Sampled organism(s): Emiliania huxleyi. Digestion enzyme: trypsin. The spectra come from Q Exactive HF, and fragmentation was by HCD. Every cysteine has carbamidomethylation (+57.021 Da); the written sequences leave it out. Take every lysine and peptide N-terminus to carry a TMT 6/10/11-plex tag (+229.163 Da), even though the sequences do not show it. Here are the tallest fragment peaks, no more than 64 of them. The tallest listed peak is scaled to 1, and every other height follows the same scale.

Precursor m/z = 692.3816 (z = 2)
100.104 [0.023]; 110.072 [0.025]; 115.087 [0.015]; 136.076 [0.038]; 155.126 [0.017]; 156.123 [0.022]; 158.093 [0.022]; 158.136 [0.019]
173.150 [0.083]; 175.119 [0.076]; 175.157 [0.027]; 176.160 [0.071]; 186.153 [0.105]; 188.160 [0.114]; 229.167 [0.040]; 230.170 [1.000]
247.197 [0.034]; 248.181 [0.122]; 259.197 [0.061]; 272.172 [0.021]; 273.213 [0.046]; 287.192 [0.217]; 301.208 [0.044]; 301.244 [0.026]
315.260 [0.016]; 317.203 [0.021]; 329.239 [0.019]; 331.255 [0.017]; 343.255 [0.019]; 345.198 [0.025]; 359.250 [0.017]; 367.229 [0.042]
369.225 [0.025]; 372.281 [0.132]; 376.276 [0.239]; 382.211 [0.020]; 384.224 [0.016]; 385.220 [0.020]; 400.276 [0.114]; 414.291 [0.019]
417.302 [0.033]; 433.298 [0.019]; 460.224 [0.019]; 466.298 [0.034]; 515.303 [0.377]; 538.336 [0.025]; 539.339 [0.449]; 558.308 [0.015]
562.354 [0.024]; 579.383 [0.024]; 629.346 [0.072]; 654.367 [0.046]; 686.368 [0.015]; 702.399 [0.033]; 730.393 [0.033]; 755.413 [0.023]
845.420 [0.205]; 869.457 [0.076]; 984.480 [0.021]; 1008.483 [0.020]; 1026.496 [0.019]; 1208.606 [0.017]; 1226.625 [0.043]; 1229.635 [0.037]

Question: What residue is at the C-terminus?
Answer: Lysine (K)

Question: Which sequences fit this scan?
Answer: GLDNTDYK (almost certain)

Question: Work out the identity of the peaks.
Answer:
- 376.276: y(1)
- 539.339: y(2)
- 654.367: y(3)
- 755.413: y(4)
- 869.457: y(5)
- 984.480: y(6)
- 287.192: b(1)
- 400.276: b(2)
- 515.303: b(3)
- 629.346: b(4)
- 730.393: b(5)
- 845.420: b(6)
- 1008.483: b(7)
- 359.250: y(1)-NH3
- 259.197: a(1)
- 372.281: a(2)
- 702.399: a(5)
- 136.076: imm Y
- 230.170: intact tag

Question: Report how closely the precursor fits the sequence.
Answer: Error +2.8 ppm vs. calculated m/z 692.3796.

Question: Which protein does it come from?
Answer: fructose-bisphosphate aldolase (EMIHUDRAFT_418341, R1D6Z5), residues 140 to 147; it is shared, with other genes numbering 1.